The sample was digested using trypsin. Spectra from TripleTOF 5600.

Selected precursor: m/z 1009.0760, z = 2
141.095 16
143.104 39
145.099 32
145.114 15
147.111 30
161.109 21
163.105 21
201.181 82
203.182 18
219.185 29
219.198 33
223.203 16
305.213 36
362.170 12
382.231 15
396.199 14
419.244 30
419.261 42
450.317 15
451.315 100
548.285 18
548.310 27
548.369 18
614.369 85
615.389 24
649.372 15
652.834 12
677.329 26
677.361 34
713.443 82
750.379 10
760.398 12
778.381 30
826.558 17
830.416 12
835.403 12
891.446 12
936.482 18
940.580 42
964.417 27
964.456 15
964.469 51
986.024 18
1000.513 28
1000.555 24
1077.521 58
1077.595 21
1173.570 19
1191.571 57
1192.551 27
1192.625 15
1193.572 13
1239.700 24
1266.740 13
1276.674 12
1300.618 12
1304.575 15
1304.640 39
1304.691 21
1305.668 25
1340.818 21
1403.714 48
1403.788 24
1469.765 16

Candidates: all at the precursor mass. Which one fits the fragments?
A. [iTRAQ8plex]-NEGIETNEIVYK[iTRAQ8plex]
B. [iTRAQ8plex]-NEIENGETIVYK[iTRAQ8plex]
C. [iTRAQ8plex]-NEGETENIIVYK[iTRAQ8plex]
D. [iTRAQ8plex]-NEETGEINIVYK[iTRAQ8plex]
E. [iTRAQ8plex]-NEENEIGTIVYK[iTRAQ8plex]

D, [iTRAQ8plex]-NEETGEINIVYK[iTRAQ8plex]. For the b and y ions, the match counts are 6 for A, 6 for B, 8 for C, 12 for D and 7 for E.

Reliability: very strong
Interpreted peaks: 451.315: y1, 614.369: y2, 713.443: y3, 1077.521: b7, 1191.571: b8, 1403.714: b10, 419.261: b1, 940.580: y5, 1304.640: b9, 305.213: tag ion, 778.381: b4, 677.329: b3, 1239.700: y8, 1000.555: parent-NH3 2+, 1173.570: b8-H2O, 548.285: b2, 964.456: b6, 835.403: b5